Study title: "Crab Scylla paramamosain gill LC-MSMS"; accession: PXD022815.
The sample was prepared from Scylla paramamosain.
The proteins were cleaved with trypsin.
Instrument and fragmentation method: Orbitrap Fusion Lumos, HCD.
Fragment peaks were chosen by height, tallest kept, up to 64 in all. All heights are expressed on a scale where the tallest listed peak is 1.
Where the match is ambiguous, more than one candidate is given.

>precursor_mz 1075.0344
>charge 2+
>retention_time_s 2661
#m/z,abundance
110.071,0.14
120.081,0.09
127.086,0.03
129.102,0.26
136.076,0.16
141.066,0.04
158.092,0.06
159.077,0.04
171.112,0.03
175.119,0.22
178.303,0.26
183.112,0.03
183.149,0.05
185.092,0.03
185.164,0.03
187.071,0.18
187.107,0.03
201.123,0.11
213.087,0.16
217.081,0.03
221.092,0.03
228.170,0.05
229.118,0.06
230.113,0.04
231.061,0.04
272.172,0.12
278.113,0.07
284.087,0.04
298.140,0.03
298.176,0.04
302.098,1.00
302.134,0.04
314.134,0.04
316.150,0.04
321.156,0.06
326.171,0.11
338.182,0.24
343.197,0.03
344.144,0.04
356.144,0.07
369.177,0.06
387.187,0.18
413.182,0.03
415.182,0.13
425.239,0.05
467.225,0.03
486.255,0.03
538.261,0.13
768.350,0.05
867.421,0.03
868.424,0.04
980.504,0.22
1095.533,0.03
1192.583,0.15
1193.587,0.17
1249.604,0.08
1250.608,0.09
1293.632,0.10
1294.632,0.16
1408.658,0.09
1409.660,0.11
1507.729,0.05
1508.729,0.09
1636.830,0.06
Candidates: {"ADDLVKVDTPDIVTEAEYR": 0.99}
Modified residues: none
Cleavages seen: 15 of 18
Measured neutral mass: 2148.054 Da
Matched peaks: 175.119 y1, 338.182 y2, 467.225 y3, 538.261 y4, 768.350 y6, 867.421 y7, 980.504 y8, 1095.533 y9, 1192.583 y10, 1293.632 y11, 1408.658 y12, 1507.729 y13, 187.071 b2, 302.098 b3, 415.182 b4, 158.092 y1-NH3, 321.156 y2-NH3, 284.087 b3-H2O, 159.077 a2, 387.187 a4, 183.112 internal VT-H2O, 185.092 internal PD-CO, 201.123 internal VT, 213.087 internal PD, 217.081 internal DT, 228.170 internal VK, 229.118 internal DL, 231.061 internal DD, 298.140 internal VDT-H2O, 302.134 internal TEA, 314.134 internal DTP, 316.150 internal VDT, 326.171 internal PDI, 343.197 internal KVD, 344.144 internal DDL, 425.239 internal PDIV, 136.076 immonium Y, 868.424 y7+i, 1193.587 y10+i, 1294.632 y11+i, 1409.660 y12+i